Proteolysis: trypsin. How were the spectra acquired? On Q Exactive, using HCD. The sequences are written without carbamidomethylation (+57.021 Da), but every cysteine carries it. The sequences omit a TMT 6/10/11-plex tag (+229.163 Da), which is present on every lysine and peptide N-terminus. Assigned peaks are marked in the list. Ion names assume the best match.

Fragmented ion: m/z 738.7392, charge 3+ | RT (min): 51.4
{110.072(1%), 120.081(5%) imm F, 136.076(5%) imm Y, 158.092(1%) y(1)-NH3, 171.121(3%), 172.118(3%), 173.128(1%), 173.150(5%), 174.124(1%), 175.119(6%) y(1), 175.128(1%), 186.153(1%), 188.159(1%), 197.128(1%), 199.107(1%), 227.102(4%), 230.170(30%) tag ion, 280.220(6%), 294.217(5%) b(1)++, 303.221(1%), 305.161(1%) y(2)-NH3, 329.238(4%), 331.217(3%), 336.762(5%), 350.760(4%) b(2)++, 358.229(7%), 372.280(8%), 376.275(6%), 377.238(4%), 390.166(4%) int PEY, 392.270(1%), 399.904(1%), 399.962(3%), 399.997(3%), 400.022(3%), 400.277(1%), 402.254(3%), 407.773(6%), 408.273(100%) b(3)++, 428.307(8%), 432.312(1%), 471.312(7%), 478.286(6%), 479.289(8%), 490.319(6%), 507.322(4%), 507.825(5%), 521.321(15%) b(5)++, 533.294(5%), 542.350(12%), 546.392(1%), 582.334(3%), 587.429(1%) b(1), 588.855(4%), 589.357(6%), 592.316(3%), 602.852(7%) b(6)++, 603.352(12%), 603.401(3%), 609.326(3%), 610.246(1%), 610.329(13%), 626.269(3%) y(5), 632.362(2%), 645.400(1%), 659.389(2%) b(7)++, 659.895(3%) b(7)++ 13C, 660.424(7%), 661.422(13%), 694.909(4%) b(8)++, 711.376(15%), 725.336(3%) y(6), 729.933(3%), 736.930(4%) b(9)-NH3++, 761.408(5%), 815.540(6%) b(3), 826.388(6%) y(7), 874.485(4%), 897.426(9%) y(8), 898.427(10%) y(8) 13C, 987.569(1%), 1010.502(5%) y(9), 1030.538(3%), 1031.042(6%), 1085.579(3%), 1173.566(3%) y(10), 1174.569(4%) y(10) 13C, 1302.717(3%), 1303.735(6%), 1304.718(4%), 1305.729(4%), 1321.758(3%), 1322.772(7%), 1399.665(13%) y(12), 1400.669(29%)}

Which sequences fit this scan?
KLDPEYIATVCGSFR, firm, 99%

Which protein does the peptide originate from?
DNA polymerase beta (Polb, P06766), residues 168 to 182 (not unique: other genes encoding it, 1).